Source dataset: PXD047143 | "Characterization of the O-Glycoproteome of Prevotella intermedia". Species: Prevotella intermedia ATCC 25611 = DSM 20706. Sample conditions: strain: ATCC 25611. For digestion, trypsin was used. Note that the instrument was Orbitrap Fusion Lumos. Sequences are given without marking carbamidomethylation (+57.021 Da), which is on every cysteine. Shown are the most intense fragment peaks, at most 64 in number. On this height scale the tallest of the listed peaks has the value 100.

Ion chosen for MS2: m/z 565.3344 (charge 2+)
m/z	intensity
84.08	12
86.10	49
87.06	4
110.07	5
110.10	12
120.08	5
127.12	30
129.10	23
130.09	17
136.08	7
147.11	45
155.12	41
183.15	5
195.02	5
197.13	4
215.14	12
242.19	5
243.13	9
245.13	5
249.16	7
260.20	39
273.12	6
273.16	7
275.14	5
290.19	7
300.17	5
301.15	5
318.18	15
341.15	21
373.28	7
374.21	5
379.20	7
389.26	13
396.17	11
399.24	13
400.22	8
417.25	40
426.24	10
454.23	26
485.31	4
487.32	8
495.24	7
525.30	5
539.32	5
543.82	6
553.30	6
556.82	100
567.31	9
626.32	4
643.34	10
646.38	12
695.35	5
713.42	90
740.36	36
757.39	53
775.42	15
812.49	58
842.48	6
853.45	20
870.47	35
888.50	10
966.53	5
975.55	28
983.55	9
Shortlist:
- [Delta:H(2)C(2)]-KYVPENILK (very likely, 90%)
Modifications: an acetaldehyde adduct on the N-terminus
Error: -0.0 ppm
Matched intensity: 83%
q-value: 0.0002
Precursor neutral mass: 1128.654 Da
Order not fixed by the main ion series: P4-E5
Explained peaks:
84.08	12	Imm-K-NH3
86.10	49	Imm-L/I
87.06	4	Imm-N
110.07	5	none
110.10	12	none
120.08	5	none
127.12	30	a1
129.10	23	y1-H2O
130.09	17	y1-NH3
136.08	7	Imm-Y
147.11	45	y1
155.12	41	b1
183.15	5	none
195.02	5	none
197.13	4	internal-VP
215.14	12	none
242.19	5	y2-H2O
243.13	9	none
245.13	5	none
249.16	7	none
260.20	39	y2
273.12	6	none
273.16	7	none
275.14	5	none
290.19	7	a2
300.17	5	b2-H2O
301.15	5	b2-NH3
318.18	15	b2
341.15	21	internal-PEN
373.28	7	y3
374.21	5	none
379.20	7	b6++
389.26	13	a3
396.17	11	none
399.24	13	b3-H2O
400.22	8	b3-NH3
417.25	40	b3
426.24	10	none
454.23	26	internal-PENI
485.31	4	none
487.32	8	y4
495.24	7	none
525.30	5	none
539.32	5	none
543.82	6	none
553.30	6	none
556.82	100	parent-NH3++
567.31	9	internal-PENIL
626.32	4	b5-NH3
643.34	10	b5
646.38	12	none
695.35	5	none
713.42	90	y6
740.36	36	b6-NH3
757.39	53	b6
775.42	15	none
812.49	58	y7
842.48	6	a7
853.45	20	b7-NH3
870.47	35	b7
888.50	10	none
966.53	5	b8-NH3
975.55	28	y8
983.55	9	b8